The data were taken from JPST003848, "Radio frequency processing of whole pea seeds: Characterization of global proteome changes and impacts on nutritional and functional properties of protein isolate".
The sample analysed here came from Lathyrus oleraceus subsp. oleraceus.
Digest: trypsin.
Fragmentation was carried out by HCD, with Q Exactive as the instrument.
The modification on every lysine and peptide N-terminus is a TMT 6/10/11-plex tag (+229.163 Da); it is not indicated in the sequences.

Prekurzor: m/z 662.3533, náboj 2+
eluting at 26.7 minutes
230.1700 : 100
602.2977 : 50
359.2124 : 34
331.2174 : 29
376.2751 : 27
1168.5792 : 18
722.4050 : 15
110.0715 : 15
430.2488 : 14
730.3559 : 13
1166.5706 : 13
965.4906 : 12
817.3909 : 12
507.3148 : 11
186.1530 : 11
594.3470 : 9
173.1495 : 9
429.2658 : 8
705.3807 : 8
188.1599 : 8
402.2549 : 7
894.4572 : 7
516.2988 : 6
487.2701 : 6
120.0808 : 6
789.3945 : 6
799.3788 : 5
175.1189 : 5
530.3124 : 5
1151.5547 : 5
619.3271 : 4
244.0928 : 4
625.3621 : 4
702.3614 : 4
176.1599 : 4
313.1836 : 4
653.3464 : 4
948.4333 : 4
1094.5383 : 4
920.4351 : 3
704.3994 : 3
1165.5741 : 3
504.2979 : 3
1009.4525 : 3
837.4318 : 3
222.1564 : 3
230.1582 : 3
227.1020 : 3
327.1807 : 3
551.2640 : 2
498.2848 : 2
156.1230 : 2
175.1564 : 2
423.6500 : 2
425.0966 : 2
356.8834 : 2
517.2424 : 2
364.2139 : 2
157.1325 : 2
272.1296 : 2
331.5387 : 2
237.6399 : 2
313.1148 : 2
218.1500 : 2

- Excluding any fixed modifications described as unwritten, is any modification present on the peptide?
  No, none to report.

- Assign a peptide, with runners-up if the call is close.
  EAGDQSMK (almost certain, 99%)

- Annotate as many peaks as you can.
  230.17 (tag ion), 244.09 (internal-DQ), 331.22 (a1), 359.21 (b1), 376.28 (y1), 402.25 (a2), 430.25 (b2), 487.27 (b3), 507.31 (y2), 594.35 (y3), 602.30 (b4), 653.35 (precursor-H2O²⁺), 702.36 (a5), 704.40 (y4-H2O), 705.38 (y4-NH3), 722.41 (y4), 730.36 (b5), 789.39 (a6), 799.38 (b6-H2O), 817.39 (b6), 837.43 (y5), 894.46 (y6), 920.44 (a7), 948.43 (b7), 965.49 (y7)

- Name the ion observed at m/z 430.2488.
  For m/z 430.2488, the assignment is b2: the first 2 residues (EA), charge 1+.

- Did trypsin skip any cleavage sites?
  The peptide contains none.

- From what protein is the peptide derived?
  14-3-3 domain-containing protein (KIW84_057614, A0A9D4X6D3, Pisum sativum), residues 146 to 153.